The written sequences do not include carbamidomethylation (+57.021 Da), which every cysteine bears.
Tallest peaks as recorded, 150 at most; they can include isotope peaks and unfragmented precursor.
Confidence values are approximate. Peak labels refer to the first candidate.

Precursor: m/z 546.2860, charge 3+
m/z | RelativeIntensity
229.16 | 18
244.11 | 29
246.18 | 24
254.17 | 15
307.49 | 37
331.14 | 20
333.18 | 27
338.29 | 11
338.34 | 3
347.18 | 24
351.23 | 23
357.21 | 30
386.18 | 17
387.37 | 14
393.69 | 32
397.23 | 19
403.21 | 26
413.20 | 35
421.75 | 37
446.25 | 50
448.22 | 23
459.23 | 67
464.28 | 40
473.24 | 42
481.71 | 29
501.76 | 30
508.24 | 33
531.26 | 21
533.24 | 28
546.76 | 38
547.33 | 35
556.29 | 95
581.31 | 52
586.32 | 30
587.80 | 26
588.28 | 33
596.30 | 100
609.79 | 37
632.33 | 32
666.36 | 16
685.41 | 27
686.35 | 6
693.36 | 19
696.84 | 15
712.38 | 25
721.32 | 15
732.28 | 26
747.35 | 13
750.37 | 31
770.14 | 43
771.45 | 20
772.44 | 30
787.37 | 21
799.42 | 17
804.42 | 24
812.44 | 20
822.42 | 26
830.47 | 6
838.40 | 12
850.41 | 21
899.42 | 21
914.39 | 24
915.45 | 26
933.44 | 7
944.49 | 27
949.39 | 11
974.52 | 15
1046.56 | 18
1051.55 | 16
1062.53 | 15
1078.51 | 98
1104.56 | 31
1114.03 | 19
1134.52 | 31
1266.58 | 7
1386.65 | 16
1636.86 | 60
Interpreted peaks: 246.18 is y2 | 347.18 is b6 2+ | 357.21 is y3-H2O | 446.25 is y4 | 459.23 is b4 | 556.29 is b5 | 581.31 is y11-NH3 2+ | 596.30 is b11 2+ | 666.36 is y13-NH3 2+ | 693.36 is b6 | 944.49 is y9 | 1078.51 is b10
Candidates, best first:
  KCAVPHSSPNLAEVK | 90%
PTMs: only the fixed ones
Chemical formula: C70H117N21O22S
Precursor mass error: -2.5 ppm
Cleavages seen: 6 of 14
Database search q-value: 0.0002
From protein: Protein deacetylase HDAC6 (Hdac6, Q9Z2V5)
Order not fixed by the main ion series: K1-V4, S7-N10, A12-E13, V14-K15

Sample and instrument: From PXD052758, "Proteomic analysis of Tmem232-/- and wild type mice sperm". The specimen is from Mus musculus. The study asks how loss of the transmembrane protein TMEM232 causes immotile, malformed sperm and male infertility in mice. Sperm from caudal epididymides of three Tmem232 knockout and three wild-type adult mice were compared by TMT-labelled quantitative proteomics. Protein digestion was performed with trypsin. MS/MS acquired on timsTOF Pro. Charge deconvolution was applied to those fragments whose charge was readable.